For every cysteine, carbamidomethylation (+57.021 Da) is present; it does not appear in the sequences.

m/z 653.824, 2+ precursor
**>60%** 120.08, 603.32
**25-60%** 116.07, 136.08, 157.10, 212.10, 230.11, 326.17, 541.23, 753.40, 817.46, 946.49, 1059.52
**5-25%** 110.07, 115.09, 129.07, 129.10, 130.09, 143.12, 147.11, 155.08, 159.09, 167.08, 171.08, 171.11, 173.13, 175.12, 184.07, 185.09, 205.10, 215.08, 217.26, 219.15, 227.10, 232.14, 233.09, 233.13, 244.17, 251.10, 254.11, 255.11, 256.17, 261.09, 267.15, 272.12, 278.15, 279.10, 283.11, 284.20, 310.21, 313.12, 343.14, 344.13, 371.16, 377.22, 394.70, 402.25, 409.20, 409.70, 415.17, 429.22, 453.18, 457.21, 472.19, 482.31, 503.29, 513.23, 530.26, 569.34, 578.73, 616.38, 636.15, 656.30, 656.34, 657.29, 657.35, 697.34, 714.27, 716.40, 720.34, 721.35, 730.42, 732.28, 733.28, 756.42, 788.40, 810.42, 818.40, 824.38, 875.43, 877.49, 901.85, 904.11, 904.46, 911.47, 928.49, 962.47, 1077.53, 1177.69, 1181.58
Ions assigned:
- 147.11: y1
- 278.15: y2
- 377.22: y3
- 603.32: y5
- 716.40: y6
- 817.46: y7
- 946.49: y8
- 1077.53: y9
- 129.07: b2
- 230.11: b3
- 129.10: y1-H2O
- 130.09: y1-NH3
- 928.49: y8-H2O
- 1059.52: y9-H2O
- 530.26: y9-H2O(2+)
- 212.10: b3-H2O
- 343.14: b4-H2O
- 472.19: b5-H2O
- 326.17: int. PEV
- 457.21: int. PEVM
Rank 1: GATMETLPEVMK
Reliability: very high
Formula: C55H95N13O19S2 | Calculated monoisotopic mass: 1305.6309 Da | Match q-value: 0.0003 | Protein match: Threonine aldolase (A0A0F7STW1) | Position in protein: 205-216 | Protein's organism: Phaffia rhodozyma | Precursor neutral mass: 1305.633 Da | Stretches of unproven order: G1-A2, P8-E9
Another precursor seems to contribute: SGGNDFNLTGLGR/2 at m/z 654.32, with y1 175.12, y2 232.14, y4 402.25, y5 503.29, y6 616.38, y7 730.42, y8 877.49

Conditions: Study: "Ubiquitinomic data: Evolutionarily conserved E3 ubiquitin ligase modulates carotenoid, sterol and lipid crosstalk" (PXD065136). Organism of origin: Phaffia rhodozyma. The sample: strain: CBS 6938; material: cells; time: 12 h culture; extract: K-ε-GG ubiquitin remnant peptide enrichment. Proteins were proteolysed with trypsin. Acquired on Q Exactive HF-X with HCD.